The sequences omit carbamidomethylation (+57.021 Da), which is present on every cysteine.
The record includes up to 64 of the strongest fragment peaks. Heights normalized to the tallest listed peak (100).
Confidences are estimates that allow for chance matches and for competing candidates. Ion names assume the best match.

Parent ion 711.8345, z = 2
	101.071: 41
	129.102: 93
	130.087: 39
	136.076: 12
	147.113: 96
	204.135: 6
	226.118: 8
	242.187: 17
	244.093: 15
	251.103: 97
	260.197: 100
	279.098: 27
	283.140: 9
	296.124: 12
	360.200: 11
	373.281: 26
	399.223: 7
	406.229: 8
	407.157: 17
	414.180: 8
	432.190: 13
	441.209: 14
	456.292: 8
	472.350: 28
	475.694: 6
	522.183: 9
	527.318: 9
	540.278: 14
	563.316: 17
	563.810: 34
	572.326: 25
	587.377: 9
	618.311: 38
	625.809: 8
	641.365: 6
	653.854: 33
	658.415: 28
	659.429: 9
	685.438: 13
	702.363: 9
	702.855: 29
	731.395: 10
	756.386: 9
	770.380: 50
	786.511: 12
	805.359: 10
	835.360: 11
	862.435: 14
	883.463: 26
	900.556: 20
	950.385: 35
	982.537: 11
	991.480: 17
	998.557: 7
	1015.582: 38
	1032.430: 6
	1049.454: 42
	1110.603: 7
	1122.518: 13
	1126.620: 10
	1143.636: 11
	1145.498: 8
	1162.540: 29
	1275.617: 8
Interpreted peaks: 129.102 -> y(1)-H2O, 130.087 -> y(1)-NH3, 147.113 -> y(1), 204.135 -> y(2), 283.140 -> b(3)-H2O, 406.229 -> y(4), 414.180 -> b(4)-H2O, 432.190 -> b(4), 618.311 -> y(6), 625.809 -> y(11)²⁺, 731.395 -> y(7), 805.359 -> b(7), 862.435 -> y(8), 991.480 -> y(9), 1122.518 -> y(10)
Likeliest peptide: GDKMEMLPDTTGK - 0.99
Mods: none | Error: +1.0 ppm | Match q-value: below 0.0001 | Protein match: Synaptopodin-2 (Synpo2, Q91YE8) | Protein positions: 471-483
Likely co-fragmented peptide: DYQDNKADVILK (2+, m/z 711.37): 260.197 -> y(2), 279.098 -> b(2), 373.281 -> y(3), 407.157 -> b(3), 472.350 -> y(4), 522.183 -> b(4), 587.377 -> y(5), 658.415 -> y(6), 786.511 -> y(7), 835.360 -> b(7), 900.556 -> y(8), 950.385 -> b(8), 1015.582 -> y(9), 1049.454 -> b(9), 1143.636 -> y(10), 1162.540 -> b(10), 1275.617 -> b(11)

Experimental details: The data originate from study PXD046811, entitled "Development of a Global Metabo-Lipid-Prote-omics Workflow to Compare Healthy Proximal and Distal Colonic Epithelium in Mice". organism=Mus musculus. Proteins were proteolysed with trypsin. The instrument in this experiment was Q Exactive HF-X; ions were fragmented by HCD.